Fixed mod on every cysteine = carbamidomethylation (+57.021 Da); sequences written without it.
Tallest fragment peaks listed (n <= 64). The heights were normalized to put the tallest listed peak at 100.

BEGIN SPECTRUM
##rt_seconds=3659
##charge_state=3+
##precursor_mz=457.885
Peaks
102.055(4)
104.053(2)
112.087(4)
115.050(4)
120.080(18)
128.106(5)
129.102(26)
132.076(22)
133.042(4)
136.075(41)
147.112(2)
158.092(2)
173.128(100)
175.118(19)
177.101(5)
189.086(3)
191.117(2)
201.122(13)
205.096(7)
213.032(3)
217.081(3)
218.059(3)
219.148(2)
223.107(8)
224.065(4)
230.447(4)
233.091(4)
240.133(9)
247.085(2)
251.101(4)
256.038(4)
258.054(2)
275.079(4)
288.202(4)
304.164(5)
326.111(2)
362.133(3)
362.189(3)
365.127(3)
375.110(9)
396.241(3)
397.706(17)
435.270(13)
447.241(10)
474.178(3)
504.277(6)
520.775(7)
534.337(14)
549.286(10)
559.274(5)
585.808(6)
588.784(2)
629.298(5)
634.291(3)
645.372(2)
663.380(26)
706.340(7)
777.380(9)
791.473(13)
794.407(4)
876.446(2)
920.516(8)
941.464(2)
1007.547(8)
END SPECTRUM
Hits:
1) NCGFVAFMNRR, confident
Modifications: only the fixed ones | Formula: C58H90N20O15S2 | Calculated monoisotopic mass: 1370.6336 Da | Bonds covered: 7 of 10 | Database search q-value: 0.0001 | Source protein: U2 snRNP-associated SURP motif-containing protein (U2SURP, O15042) | Location: 319-329 | Protein's organism: Homo sapiens | Neutral mass: 1370.633 Da | Residues the ladder does not order: F7-R10
What each peak is: 104.05 [Imm-M]; 112.09 [Imm-R-NH3]; 120.08 [Imm-F]; 133.04 [Imm-C(cam)]; 158.09 [y1-NH3]; 175.12 [y1]; 247.09 [a2]; 258.05 [b2-NH3]; 275.08 [b2]; 304.16 [internal GFV]; 362.19 [y5^2]; 365.13 [internal CGF]; 397.71 [y6^2]; 447.24 [y7^2]; 520.78 [y8^2]; 549.29 [y9^2]; 559.27 [y4-NH3]; 629.30 [y10^2]; 706.34 [y5-NH3]; 777.38 [y6-NH3]; 794.41 [y6]; 876.45 [y7-NH3]
Further peaks fit a co-eluting peptide: SLYSEKEVFIR/3 at m/z 457.58, with 201.12 [b2]; 288.20 [y2]; 435.27 [y3]; 534.34 [y4]; 663.38 [y5]; 791.47 [y6]; 920.52 [y7]; 1007.55 [y8]

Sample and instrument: The sample was prepared from Homo sapiens. Digestion of the proteins employed trypsin. Instrument: LTQ Orbitrap Velos; fragmentation: HCD.